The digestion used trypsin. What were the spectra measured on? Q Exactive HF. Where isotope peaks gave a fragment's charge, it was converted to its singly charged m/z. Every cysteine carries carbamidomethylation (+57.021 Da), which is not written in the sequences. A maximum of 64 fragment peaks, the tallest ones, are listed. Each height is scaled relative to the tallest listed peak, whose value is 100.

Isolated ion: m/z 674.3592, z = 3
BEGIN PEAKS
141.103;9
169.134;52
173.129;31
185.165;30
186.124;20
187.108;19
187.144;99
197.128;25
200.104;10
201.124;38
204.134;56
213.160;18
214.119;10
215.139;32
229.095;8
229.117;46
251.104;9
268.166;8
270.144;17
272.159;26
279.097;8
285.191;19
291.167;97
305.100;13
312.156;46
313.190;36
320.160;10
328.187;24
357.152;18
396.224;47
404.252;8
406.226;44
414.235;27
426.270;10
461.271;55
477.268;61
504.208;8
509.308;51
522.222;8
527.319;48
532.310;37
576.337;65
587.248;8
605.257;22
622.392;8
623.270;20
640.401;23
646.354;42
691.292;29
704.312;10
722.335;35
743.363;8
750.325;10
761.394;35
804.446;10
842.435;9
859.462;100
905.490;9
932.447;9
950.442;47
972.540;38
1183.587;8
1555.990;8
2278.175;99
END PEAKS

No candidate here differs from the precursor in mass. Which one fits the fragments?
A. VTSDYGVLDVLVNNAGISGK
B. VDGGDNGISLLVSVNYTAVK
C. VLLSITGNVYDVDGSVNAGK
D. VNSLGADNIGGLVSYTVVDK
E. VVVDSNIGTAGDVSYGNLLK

VTSDYGVLDVLVNNAGISGK (A). In terms of matched b and y ions, the counts are 12 for A, 1 for B, 2 for C, 2 for D and 2 for E.

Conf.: 0.99
Fragment ions:
173.129 a2
186.124 y2-H2O
187.108 y2-NH3
201.124 b2
204.134 y2
270.144 b3-H2O
291.167 y3
320.160 int. YGV
328.187 int. VLD
357.152 int. NNAG
404.252 y4
426.270 int. VLVN
461.271 y5
532.310 y6
605.257 b6-H2O
623.270 b6
646.354 y7
722.335 b7
743.363 y8-NH3
842.435 y9-NH3
859.462 y9
932.447 b9-H2O
950.442 b9
972.540 y10